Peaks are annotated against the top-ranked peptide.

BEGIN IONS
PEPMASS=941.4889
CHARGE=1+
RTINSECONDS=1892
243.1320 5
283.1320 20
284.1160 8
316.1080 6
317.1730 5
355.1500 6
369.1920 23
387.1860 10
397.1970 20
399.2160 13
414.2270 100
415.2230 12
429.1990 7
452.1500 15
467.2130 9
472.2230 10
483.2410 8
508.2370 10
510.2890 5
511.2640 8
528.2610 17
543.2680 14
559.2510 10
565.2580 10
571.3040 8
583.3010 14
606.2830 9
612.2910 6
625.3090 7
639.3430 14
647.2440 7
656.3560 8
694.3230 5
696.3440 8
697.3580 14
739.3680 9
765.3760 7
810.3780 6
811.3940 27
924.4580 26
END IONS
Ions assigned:
  243.1320 internal LE
  283.1320 internal PAN
  317.1730 y3
  397.1970 y4-NH3
  399.2160 b4
  414.2270 y4
  415.2230 y4 isotope
  528.2610 b5
  543.2680 y5
  625.3090 b6
  656.3560 y6
  696.3440 b7
  810.3780 b8
  924.4580 prec-NH3
Hits:
#1 GEVLEPANL: 99%
Chemical formula: C41H68N10O15
Theoretical neutral mass: 940.4866 Da
Precursor error: -5.2 ppm
Intensity explained: 49%
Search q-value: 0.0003
Protein's organism: Homo sapiens

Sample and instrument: The sample under study is from Homo sapiens. Digestion enzyme: none used. Tandem mass spectra were obtained on Bruker Daltonics timsTOF series.